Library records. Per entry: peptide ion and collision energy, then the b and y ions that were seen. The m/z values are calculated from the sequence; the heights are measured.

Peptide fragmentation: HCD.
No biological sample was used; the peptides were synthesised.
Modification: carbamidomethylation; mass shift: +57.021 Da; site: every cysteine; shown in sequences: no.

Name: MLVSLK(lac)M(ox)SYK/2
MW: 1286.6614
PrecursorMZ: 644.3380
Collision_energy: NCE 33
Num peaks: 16
147.113 9 y1
245.132 100 b2
310.176 5 y2
344.200 10 b3
372.683 1 y5++
397.208 11 y3
429.225 5 y6++
431.232 3 b4
472.742 4 y7++
522.276 3 y8++
544.244 18 y4
744.360 28 y5
857.444 21 y6
944.476 91 y7
1043.544 58 y8
1156.628 10 y9

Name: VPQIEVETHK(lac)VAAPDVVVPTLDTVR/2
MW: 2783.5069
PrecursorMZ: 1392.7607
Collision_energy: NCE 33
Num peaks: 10
175.119 74 y1
375.235 38 y3
567.314 21 b5
801.446 66 y7
1098.652 47 y10
1310.731 100 y12
1332.716 37 b11
1403.753 31 b12
1452.806 67 y14
1551.874 64 y15

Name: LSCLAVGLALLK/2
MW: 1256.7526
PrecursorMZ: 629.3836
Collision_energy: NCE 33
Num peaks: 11
147.113 60 y1
201.123 36 b2
260.197 10 y2
361.154 43 b3
444.318 22 y4
614.424 58 y6
713.492 58 y7
784.529 100 y8
897.613 38 y9
1057.644 25 y10
1144.676 17 y11

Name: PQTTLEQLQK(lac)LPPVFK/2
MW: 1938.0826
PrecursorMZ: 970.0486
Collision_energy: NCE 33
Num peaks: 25
147.113 3 y1
226.119 26 b2
294.181 20 y2
327.166 11 b3
393.250 1 y3
428.214 6 b4
490.302 13 y4
541.298 4 b5
587.355 100 y5
620.333 3 b10++
670.341 5 b6
700.439 8 y6
798.399 5 b7
900.555 4 y7
911.483 4 b8
1028.614 3 y8
1039.542 4 b9
1141.698 4 y9
1239.658 5 b10
1269.757 4 y10
1352.742 3 b11
1398.799 5 y11
1511.883 2 y12
1612.931 2 y13
1713.979 2 y14

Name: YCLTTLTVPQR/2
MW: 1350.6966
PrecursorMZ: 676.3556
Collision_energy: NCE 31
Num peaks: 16
175.119 39 y1
303.178 12 y2
324.101 92 b2
400.230 90 y3
437.185 24 b3
458.267 2 y8++
499.299 20 y4
538.233 4 b4
600.346 60 y5
639.281 3 b5
713.430 45 y6
814.478 60 y7
915.526 100 y8
952.481 1 b8
1028.610 88 y9
1188.641 3 y10

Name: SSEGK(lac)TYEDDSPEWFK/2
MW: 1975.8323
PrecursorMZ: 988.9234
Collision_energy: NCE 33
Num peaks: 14
147.113 22 y1
175.071 14 b2
294.181 44 y2
361.135 17 b4
480.261 43 y3
662.299 9 b6
706.356 79 y5
793.388 59 y6
908.415 31 y7
1023.442 29 y8
1152.484 57 y9
1315.548 63 y10
1416.595 100 y11
1673.733 17 y13